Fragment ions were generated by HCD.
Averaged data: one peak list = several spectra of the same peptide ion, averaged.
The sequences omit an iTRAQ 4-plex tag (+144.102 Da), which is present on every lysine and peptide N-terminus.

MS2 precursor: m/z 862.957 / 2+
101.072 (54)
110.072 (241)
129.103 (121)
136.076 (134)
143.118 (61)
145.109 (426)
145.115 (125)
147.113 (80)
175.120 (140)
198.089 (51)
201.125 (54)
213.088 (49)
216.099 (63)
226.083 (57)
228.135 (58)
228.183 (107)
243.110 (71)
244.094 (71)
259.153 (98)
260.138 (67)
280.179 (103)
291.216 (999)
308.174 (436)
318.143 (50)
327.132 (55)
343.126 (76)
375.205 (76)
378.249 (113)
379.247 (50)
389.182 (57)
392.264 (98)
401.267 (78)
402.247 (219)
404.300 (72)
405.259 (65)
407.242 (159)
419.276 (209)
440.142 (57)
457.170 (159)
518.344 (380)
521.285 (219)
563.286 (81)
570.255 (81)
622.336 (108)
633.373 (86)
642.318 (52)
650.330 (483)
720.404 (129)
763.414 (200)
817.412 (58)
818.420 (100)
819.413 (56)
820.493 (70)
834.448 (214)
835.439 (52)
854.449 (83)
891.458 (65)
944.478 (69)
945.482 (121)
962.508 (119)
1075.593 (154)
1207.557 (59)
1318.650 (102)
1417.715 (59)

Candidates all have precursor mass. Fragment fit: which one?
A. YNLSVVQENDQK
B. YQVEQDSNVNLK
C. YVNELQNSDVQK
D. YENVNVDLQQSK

C = YVNELQNSDVQK. b and y ion matches: 6 for A, 6 for B, 13 for C and 6 for D.

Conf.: 0.99
Marked peaks:
ion	m/z
y1	291.22
y2	419.28
y3	518.34
y4	633.37
y5	720.40
y6	834.45
y7	962.51
y8	1075.59
b1	308.17
b2	407.24
b3	521.29
b4	650.33
b5	763.41
y2-H2O	401.27
y2-NH3	402.25
y6-NH3	817.41
y7-NH3	945.48
a1	280.18
a2	379.25
a4	622.34
precursor-NH3^2	854.45
int. NE-CO	216.10
int. NE-H2O	226.08
int. VQ	228.14
int. QN	243.11
int. NE	244.09
imm(Q)	101.07
imm(Y)	136.08
whole tag	145.11
y6 iso1	835.44